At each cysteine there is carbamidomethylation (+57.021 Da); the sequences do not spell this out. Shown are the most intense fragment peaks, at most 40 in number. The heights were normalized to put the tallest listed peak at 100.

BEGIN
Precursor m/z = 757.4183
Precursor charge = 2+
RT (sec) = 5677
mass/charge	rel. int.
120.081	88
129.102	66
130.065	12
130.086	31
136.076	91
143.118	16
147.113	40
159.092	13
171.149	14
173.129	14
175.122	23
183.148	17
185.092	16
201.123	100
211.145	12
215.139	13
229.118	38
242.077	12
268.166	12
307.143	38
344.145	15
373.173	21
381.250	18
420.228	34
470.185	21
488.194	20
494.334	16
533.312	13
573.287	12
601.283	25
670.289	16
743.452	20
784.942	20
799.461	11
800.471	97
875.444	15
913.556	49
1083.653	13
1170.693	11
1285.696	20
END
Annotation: 147.113 y1+, 307.143 y2+, 420.228 y3+, 533.312 y4+, 743.452 y6+, 800.471 y7+, 913.556 y8+, 1083.653 y10+, 1170.693 y11+, 229.118 b2+, 344.145 b3+, 488.194 b5+, 601.283 b6+, 129.102 y1-H2O+, 130.086 y1-NH3+, 470.185 b5-H2O+, 201.123 a2+, 573.287 a6+, 183.148 internal PL-CO, 211.145 internal PL, 268.166 internal IGP, 373.173 internal IN(deam)SG, 381.250 internal LIGP
Sequences that fit:
  DIN(deam)SGLIGPLIICK - confident
PTMs: deamidation on N3; Elemental formula: C67H116N16O21S; Calculated mass: 1512.8222 Da; Explained intensity: 64%; Backbone bonds with an ion: 11 of 13; Protein match: Hephaestin (cp, A0A8C4EIT7); Location: 192-205; Taxon: Dicentrarchus labrax; Measured neutral mass: 1512.822 Da; Residues whose order the peaks leave open: D1-I2, P9-L10

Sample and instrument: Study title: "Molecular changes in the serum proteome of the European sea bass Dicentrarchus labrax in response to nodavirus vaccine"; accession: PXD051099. The specimen is from Dicentrarchus labrax. Conditions of this sample: material: blood serum. Proteins were cut into peptides with trypsin. MS used: Orbitrap Exploris 480.